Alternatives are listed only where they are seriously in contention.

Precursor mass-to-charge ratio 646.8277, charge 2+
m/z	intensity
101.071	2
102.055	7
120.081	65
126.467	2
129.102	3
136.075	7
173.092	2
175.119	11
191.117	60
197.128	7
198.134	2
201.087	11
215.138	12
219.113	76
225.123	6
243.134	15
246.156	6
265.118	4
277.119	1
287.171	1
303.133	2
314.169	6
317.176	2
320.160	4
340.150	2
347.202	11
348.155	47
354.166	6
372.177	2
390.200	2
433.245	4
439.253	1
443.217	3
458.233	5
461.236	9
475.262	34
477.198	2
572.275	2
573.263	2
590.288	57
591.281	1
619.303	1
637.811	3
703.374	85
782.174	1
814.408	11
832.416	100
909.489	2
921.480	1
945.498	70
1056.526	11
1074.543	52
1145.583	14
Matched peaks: 175.119 [y1 +R], 246.156 [y2 +A], 347.202 [y3 +T], 475.262 [y4 +Q], 832.416 [y7 +ELD], 945.498 [y8 +L], 1074.543 [y9 +E], 1145.583 [y10 +A], 219.113 [b2 +FA], 348.155 [b3 +E], 461.236 [b4 +L], 590.288 [b5 +E], 703.374 [b6 +L], 458.233 [y4-17], 573.263 [y5-17], 814.408 [y7-18], 1056.526 [y9-18], 572.275 [b5-18], 191.117 [a2], 320.160 [a3], 433.245 [a4], 173.092 [int. TA], 201.087 [int. AE], 215.138 [int. EL-28], 225.123 [int. EL-18], 243.134 [int. EL], 314.169 [int. AEL], 354.166 [int. ELE-18], 372.177 [int. ELE], 101.071 [Q immonium], 102.055 [E immonium], 120.081 [F immonium]
Top candidate: FAELELDQTAR
Est. probability: 99%
Competing matches: none close
Chemical formula: C56H89N15O20; Calculated mass: 1291.6408 Da; Mass error: +0.0 ppm; Explained intensity: 94%; Bond coverage: 10 of 10; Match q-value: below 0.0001; Stretches of unproven order: none

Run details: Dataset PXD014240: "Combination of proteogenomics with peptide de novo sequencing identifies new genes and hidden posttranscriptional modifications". The analysed material came from Sordaria macrospora. Conditions of this sample: strain: R19027 (wild type); genotype: wild type; genome: PRJNA391581; material: mycelium; time: 7 days; medium: BMM liquid medium; method: trypsin digestion, pH 8. Digestion protease: trypsin.